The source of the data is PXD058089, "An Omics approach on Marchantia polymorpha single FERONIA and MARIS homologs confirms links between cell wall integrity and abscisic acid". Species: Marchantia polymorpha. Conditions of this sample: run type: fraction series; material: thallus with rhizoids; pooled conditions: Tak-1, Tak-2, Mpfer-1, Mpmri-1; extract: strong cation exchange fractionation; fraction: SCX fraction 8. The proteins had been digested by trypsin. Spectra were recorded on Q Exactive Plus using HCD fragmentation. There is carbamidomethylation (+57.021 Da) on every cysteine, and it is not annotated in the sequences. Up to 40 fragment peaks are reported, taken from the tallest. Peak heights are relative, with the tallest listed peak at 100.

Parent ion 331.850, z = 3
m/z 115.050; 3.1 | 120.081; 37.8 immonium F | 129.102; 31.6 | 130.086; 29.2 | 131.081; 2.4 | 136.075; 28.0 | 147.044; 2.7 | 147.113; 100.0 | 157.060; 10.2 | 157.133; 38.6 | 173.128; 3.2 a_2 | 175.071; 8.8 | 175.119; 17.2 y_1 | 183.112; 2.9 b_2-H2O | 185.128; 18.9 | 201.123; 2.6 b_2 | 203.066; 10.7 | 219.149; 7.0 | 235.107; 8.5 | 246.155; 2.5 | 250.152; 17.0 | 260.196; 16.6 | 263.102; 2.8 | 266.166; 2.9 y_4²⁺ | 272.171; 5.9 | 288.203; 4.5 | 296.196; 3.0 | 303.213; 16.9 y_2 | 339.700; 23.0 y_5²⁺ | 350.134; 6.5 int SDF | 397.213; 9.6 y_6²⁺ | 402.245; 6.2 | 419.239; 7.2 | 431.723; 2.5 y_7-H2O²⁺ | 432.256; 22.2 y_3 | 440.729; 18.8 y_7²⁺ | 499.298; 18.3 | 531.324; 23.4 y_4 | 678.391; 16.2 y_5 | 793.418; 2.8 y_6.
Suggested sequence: LSDFVEKR
How sure: 99%
PTMs: none | Elemental formula: C44H72N12O14 | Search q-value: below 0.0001 | Measured neutral mass: 992.528 Da | Order not shown by the fragments: none